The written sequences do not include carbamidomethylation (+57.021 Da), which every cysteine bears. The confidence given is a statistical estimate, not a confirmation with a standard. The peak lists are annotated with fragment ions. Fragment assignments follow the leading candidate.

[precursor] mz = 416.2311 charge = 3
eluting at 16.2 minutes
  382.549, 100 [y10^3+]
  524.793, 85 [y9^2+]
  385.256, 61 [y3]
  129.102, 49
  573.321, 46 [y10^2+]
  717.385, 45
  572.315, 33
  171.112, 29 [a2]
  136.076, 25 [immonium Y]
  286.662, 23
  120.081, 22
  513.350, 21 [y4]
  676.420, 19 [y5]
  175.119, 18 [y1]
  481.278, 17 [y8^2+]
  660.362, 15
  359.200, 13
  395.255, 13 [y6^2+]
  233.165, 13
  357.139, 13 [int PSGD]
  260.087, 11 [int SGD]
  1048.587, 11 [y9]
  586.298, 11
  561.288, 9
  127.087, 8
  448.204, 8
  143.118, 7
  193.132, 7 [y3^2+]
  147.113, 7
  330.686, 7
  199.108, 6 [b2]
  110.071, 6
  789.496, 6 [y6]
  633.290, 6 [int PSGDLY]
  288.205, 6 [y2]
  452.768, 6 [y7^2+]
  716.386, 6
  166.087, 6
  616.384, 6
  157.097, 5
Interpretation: TPSGDLYKPLR
Match confidence: 0.99
Molecular formula: C56H91N15O17
Mass error: -0.2 ppm
Explained intensity: 63%
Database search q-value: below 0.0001
Precursor neutral mass: 1245.671 Da
Order not fixed by the main ion series: none

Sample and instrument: The sample analysed here came from Scophthalmus maximus. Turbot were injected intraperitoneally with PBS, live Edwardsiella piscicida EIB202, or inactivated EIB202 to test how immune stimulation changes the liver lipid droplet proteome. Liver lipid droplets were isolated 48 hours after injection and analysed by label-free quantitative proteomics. Experimental condition: material: liver lipid droplets; time: 48 hours post-injection; treatment: PBS injection (control). Protease: trypsin. Run on Q Exactive HF, fragmented with HCD.